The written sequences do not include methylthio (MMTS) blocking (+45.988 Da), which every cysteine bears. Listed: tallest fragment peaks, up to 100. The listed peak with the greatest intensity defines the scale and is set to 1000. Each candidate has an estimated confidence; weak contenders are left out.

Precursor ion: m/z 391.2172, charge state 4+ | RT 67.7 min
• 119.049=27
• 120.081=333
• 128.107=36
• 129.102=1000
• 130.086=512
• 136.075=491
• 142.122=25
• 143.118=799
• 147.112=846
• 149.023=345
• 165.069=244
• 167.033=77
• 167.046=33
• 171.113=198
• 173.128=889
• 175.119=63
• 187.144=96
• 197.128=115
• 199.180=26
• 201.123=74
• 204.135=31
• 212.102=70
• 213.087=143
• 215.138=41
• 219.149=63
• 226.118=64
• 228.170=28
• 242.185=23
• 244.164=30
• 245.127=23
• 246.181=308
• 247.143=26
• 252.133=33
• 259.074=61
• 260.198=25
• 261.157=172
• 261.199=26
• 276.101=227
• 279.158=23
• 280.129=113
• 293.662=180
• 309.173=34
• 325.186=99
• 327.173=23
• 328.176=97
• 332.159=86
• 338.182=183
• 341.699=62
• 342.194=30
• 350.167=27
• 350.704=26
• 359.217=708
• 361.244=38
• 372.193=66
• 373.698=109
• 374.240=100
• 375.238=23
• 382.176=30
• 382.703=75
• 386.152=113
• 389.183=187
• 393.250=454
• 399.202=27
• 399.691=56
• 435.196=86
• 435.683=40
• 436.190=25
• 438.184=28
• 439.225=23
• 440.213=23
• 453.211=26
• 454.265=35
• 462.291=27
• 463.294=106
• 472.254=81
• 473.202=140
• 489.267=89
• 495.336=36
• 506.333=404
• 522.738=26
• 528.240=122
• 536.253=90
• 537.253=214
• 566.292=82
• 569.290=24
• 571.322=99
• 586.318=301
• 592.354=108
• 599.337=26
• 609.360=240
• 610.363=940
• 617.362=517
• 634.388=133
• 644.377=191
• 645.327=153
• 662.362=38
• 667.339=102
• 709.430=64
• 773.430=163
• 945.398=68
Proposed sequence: (pyro)-QTLLFTATITDQVK - 90%
Modified residues: cyclisation to pyroglutamate on the N-terminus; Precursor mass error: -0.1 ppm; Bond coverage: 6 of 13; Stretches of unproven order: Q1-T2, L3-F5, T6-T10
Peak identities: 120.081 = imm(F) | 129.102 = y1-H2O | 130.086 = y1-NH3 | 147.112 = y1 | 213.087 = b2 | 228.170 = y2-H2O | 246.181 = y2 | 374.240 = y3 | 489.267 = y4 | 569.290 = b5-NH3 | 586.318 = b5

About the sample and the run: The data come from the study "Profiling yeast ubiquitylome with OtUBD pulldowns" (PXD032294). The sample was sourced from Saccharomyces cerevisiae. Digestion of the proteins employed trypsin. The measurements were made on Q Exactive.